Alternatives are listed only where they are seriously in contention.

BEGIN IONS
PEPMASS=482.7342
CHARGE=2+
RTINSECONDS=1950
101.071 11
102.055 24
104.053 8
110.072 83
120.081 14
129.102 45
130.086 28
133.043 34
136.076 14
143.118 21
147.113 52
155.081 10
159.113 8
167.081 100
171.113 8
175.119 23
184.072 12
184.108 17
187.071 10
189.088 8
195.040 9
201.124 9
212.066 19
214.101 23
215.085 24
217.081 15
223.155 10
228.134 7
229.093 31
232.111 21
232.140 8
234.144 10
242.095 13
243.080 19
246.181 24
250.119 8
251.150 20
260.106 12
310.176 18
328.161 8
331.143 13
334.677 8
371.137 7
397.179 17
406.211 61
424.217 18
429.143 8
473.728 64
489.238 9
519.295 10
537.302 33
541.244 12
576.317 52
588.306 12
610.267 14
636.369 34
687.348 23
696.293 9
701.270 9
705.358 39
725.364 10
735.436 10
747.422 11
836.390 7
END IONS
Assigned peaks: 147.113 = y1, 246.181 = y2, 406.211 = y3, 519.295 = y4, 576.317 = y5, 705.358 = y6, 260.106 = b2, 129.102 = y1-H2O, 130.086 = y1-NH3, 687.348 = y6-H2O, 242.095 = b2-H2O, 243.080 = b2-NH3, 371.137 = b3-H2O, 429.143 = b4-NH3, 541.244 = b5-H2O, 701.270 = b6-H2O, 101.071 = a1, 232.111 = a2, 473.728 = precursor-H2O++, 331.143 = internal-GIC(cam), 102.055 = immonium E, 104.053 = immonium M, 133.043 = immonium C(cam)
Match: QMEGIC(cam)VK [99%]
Modified residues: carbamidomethylation on C6
Intensity explained: 44%
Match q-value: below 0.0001
Organism: Homo sapiens
Precursor neutral mass: 963.454 Da
Looks chimeric with: NNVVINYK (2+, m/z 482.27): 229.093 = b2, 310.176 = y2, 328.161 = b3, 424.217 = y3, 537.302 = y4, 636.369 = y5, 735.436 = y6

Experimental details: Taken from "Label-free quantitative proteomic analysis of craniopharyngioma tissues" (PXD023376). Organism: Homo sapiens. Recorded for this sample: material: tumor tissue; clinical group: adamantinomatous craniopharyngioma. The protease here was trypsin. MS2 spectra: HCD, acquired on Q Exactive Plus.